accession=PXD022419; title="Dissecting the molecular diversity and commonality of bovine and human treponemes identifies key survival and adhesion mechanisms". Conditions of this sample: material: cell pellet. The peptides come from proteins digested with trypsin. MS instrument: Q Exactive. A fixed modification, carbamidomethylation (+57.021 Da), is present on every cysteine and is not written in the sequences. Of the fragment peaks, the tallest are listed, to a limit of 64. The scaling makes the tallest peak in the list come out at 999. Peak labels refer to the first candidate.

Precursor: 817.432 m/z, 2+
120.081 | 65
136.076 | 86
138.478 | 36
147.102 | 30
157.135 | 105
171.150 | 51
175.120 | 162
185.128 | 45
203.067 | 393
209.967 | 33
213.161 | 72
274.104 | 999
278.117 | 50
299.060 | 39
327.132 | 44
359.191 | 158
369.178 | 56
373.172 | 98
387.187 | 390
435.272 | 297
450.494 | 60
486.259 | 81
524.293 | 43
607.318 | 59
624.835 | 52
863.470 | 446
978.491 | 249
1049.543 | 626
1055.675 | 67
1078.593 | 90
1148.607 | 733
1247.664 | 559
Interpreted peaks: 175.120 = y(1); 435.272 = y(3); 607.318 = y(5); 863.470 = y(7); 978.491 = y(8); 1049.543 = y(9); 1148.607 = y(10); 1247.664 = y(11); 203.067 = b(2); 274.104 = b(3); 387.187 = b(4); 486.259 = b(5); 369.178 = b(4)-H2O; 359.191 = a(4); 157.135 = AI-CO internal; 185.128 = AI internal; 213.161 = IV internal; 120.081 = imm. F
Top hit: SDAIVVADKQGDLFR (confident, 99%)
Modified residues: none | Calculated mass: 1632.8471 Da | Share of listed intensity explained: 88% | Order not shown by the fragments: S1-D2, K9-Q10, G11-D12, L13-F14